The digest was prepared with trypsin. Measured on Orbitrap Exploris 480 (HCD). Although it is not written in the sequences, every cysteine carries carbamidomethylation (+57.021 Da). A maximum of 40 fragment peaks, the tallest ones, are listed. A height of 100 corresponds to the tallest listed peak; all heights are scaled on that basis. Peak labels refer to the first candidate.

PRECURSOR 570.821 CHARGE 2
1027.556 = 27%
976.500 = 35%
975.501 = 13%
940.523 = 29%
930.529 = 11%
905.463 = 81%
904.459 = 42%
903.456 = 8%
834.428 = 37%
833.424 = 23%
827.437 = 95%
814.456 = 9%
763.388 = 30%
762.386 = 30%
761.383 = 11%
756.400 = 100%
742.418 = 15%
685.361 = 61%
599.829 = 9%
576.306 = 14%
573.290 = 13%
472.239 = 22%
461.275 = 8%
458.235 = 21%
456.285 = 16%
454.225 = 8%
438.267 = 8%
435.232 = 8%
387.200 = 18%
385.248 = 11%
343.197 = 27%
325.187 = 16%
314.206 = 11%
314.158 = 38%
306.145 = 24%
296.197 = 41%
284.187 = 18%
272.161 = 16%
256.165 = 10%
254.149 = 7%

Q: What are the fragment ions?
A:
254.149 → int(SLA-H2O)
256.165 → int(LAA)
272.161 → int(SLA)
296.197 → b3-H2O
314.206 → b3
343.197 → int(SLAA)
385.248 → b4
387.200 → y3
438.267 → b5-H2O
456.285 → b5
458.235 → y4
685.361 → y6
756.400 → y7
827.437 → y8
940.523 → y9
1027.556 → y10

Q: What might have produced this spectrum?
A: LSLAAINAPDR 99%

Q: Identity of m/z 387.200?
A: The annotation at m/z 387.200 is y3, which stands for the last 3 residues (PDR), charge 1+.

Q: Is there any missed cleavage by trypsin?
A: There are none.

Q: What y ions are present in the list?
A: y3, y4, y6, y7, y8, y9 and y10.

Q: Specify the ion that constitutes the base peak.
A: m/z 756.400 = y7; the last 7 residues (AINAPDR), charge 1+.